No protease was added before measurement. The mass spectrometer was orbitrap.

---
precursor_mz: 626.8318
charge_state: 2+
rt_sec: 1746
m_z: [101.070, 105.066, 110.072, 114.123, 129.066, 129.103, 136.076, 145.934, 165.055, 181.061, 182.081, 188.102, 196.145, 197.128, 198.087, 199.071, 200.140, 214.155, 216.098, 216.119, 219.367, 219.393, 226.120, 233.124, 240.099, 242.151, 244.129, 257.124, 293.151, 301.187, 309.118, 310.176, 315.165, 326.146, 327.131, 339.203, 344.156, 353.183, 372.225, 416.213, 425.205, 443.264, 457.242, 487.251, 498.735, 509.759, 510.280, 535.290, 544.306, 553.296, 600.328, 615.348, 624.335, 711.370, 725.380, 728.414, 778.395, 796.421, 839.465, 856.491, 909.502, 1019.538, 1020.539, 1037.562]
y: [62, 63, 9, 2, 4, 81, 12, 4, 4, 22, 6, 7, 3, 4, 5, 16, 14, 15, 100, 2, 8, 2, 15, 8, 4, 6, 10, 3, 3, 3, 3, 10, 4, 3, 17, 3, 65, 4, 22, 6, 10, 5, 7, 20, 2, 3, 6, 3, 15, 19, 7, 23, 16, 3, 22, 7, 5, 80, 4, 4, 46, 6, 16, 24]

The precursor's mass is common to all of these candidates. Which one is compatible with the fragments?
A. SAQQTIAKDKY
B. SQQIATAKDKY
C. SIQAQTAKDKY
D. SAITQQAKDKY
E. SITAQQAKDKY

Pick B, SQQIATAKDKY. For the b and y ions, the match counts are 5 for A, 12 for B, 6 for C, 5 for D and 5 for E.

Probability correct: 0.99
Assigned peaks: 182.081 -> y(1) | 310.176 -> y(2) | 425.205 -> y(3) | 553.296 -> y(4) | 624.335 -> y(5) | 725.380 -> y(6) | 796.421 -> y(7) | 909.502 -> y(8) | 1037.562 -> y(9) | 216.098 -> b(2) | 344.156 -> b(3) | 457.242 -> b(4) | 293.151 -> y(2)-17 | 535.290 -> y(4)-18 | 1020.539 -> y(9)-17 | 510.280 -> y(9)-18^2+ | 198.087 -> b(2)-18 | 199.071 -> b(2)-17 | 326.146 -> b(3)-18 | 327.131 -> b(3)-17 | 188.102 -> a(2) | 200.140 -> internal AK | 214.155 -> internal QI-28 | 242.151 -> internal QI | 244.129 -> internal KD | 257.124 -> internal QQ | 301.187 -> internal TAK | 315.165 -> internal AKD | 372.225 -> internal KDK | 416.213 -> internal TAKD | 443.264 -> internal AKDK | 101.070 -> immonium Q | 136.076 -> immonium Y